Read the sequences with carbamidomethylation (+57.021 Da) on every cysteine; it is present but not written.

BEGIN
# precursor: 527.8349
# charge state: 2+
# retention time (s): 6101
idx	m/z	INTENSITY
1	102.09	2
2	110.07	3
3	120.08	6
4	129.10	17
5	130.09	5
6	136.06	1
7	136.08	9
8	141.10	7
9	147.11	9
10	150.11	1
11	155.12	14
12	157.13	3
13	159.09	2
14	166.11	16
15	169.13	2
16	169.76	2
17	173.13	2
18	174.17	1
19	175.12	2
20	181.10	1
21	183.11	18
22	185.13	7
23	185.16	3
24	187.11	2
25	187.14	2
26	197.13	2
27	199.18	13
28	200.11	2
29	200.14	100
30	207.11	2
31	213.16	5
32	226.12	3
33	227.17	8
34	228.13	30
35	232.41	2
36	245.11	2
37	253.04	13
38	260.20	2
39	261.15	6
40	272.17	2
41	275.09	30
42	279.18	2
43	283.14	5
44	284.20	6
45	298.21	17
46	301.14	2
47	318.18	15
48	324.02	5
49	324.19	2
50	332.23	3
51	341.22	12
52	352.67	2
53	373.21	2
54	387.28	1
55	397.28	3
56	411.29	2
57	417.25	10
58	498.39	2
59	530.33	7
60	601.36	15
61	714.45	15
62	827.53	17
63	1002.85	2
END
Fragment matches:
  147.11 y1
  261.15 y2
  318.18 y3
  417.25 y4
  530.33 y5
  601.36 y6
  714.45 y7
  827.53 y8
  228.13 b2
  341.22 b3
  129.10 y1-H2O
  130.09 y1-NH3
  324.19 b3-NH3
  200.14 a2
  157.13 internal IA-CO
  185.13 internal IA
  185.16 internal LV-CO
  199.18 internal II-CO
  213.16 internal LV
  227.17 internal II
  284.20 internal ALV
  298.21 internal IIA
  397.28 internal IALV
  411.29 internal IIIA
Suggested sequence: NIIIALVGNK
Reliability: 0.99
PTMs: none | Molecular formula: C48H87N13O13 | Mass error: +0.6 ppm | Share of listed intensity explained: 65% | Bonds covered: 8 of 9 | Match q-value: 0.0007 | From protein: Rab family GTPase (DASC09_031850, A0AAV5QLM6) | Precursor neutral mass: 1053.655 Da

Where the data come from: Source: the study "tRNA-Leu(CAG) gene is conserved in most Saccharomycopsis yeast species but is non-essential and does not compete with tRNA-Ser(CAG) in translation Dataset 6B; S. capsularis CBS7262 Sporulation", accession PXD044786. Sample origin: Saccharomycopsis capsularis. Digestion: trypsin. Fragmentation was carried out by HCD, with Q Exactive as the instrument.